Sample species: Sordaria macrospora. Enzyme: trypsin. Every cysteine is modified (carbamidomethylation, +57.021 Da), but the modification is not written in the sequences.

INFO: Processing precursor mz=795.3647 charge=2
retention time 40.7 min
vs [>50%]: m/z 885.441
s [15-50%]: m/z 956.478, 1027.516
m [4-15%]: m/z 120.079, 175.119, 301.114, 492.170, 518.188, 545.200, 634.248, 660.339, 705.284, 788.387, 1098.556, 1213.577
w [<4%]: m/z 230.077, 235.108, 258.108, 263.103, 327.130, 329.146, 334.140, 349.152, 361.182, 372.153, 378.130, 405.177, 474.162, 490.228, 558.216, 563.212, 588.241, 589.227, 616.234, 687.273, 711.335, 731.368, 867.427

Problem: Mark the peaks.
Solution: 885.44 = y9 | 956.48 = y10 | 1027.52 = y11 | 1098.56 = y12 | 1213.58 = y13 | 788.39 = y8 | 175.12 = y1 | 120.08 = Imm-F | 705.28 = b8 | 634.25 = b7 | 492.17 = b5 | 660.34 = y6 | 545.20 = b6-H2O | 230.08 = b3 | 563.21 = b6 | 616.23 = b7-H2O | 687.27 = b8-H2O | 361.18 = y3 | 474.16 = b5-H2O | 263.10 = internal DF | 258.11 = internal DAA | 334.14 = internal FDA | 867.43 = y9-H2O | 731.37 = y7 | 405.18 = internal FDAA | 490.23 = y4 | 329.15 = internal DAAA | 235.11 = internal DF-CO | 378.13 = internal DFD

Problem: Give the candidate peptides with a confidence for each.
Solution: GGDFDAAAPGAGIEADR, 0.99

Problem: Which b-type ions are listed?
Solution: b3, b5, b6, b7 and b8.

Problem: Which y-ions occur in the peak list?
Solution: y1, y3, y4, y6, y7, y8, y9, y10, y11, y12 and y13.

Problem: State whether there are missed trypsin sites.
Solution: Count: 0.